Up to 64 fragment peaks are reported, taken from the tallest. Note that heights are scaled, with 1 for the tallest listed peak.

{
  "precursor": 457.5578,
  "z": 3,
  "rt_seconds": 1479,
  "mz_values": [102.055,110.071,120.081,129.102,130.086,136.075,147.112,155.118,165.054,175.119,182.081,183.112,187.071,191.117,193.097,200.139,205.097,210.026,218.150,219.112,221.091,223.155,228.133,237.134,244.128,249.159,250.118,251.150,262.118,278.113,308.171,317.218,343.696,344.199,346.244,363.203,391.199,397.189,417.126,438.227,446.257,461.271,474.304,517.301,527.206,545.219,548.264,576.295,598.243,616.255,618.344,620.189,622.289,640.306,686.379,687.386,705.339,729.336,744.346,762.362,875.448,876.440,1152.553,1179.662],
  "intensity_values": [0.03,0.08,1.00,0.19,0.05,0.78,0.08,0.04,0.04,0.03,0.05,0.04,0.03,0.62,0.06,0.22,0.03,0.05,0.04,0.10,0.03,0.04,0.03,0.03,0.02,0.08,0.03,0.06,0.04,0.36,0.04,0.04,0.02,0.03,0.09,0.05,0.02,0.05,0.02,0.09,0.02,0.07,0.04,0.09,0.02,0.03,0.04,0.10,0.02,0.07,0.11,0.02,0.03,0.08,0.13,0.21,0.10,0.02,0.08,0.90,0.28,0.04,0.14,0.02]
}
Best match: AFGGYLGEDDKAK, probability 99%
Mods: none; Molecular formula: C61H91N15O21; Share of listed intensity explained: 76%; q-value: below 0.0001; Source protein: S-formylglutathione hydrolase (SMACR_02251, A0A8S8ZJR2); Position in protein: 295-307; Protein's organism: Sordaria macrospora
Annotation:
102.055	imm. E
120.081	imm. F
129.102	y_1-18
130.086	y_1-17
136.075	imm. Y
147.112	y_1
187.071	int GE
191.117	a_2
193.097	int GY-28
200.139	y_2-18
205.097	int FG
218.150	y_2
219.112	b_2
221.091	int GY
244.128	int DK
262.118	int FGG
278.113	int GGY
346.244	y_3
391.199	int GGYL
417.126	int GEDD
438.227	y_8^2
461.271	y_4
548.264	y_10^2
576.295	y_5
705.339	y_6
744.346	y_7-18
762.362	y_7
875.448	y_8
1152.553	y_11

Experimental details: Sample from Sordaria macrospora. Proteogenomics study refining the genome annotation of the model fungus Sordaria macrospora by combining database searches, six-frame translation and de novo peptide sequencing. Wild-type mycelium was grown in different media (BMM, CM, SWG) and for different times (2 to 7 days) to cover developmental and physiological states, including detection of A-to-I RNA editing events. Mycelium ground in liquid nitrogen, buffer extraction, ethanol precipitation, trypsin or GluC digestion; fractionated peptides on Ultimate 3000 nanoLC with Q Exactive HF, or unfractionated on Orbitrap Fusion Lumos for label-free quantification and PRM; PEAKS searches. Sample conditions: strain: R19027 (wild type); genotype: wild type; genome: PRJNA391581; material: mycelium; time: 7 days; medium: BMM liquid medium; method: trypsin digestion, pH 8. Digest: trypsin.